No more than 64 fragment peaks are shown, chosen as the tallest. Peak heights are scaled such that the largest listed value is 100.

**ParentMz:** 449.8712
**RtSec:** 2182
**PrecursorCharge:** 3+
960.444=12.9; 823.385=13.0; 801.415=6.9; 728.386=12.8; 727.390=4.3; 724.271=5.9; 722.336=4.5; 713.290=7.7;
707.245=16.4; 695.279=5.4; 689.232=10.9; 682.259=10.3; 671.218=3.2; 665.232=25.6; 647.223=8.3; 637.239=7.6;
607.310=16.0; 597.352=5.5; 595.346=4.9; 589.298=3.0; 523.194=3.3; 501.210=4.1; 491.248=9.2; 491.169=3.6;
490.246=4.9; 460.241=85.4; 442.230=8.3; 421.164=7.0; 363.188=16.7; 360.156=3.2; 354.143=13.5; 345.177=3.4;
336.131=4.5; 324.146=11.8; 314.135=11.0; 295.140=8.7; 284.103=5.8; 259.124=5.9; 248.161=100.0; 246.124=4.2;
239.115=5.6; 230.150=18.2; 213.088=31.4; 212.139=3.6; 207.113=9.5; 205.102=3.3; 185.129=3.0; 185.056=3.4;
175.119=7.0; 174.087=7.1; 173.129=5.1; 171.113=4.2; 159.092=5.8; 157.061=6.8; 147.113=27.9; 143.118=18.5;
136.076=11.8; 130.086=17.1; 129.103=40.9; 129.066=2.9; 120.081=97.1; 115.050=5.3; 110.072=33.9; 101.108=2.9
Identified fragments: y2 = 248.161, imm. F = 120.081, y4 = 460.241, y1-H2O = 129.103, imm. H = 110.072, internal PD = 213.088, y1 = 147.113, y2-H2O = 230.150, y1-NH3 = 130.086, y3 = 363.188, y5 = 607.310, internal HTD = 354.143, y7 = 823.385, y8 = 960.444, internal WH = 324.146, internal PDT = 314.135, y4-H2O = 442.230, a2 = 174.087, b6-NH3 = 724.271, imm. W = 159.092, internal HT = 239.115, internal HTD-H2O = 336.131, y6 = 722.336, internal HTDF = 501.210, b2-NH3 = 185.056, y3-H2O = 345.177, internal DFP = 360.156, y5-H2O = 589.298, imm. K = 101.108
Candidate: NSWHTDFPDTK, probability 99%
Mods: none
Formula: C60H82N16O20
Theoretical neutral mass: 1346.5891 Da
Precursor error: +2.0 ppm
Matched intensity: 70%
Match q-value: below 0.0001
Measured neutral mass: 1346.592 Da

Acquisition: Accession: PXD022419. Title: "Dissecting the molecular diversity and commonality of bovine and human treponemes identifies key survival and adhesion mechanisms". Enzymatic digestion was performed using trypsin. Measurements were performed with Q Exactive as the instrument.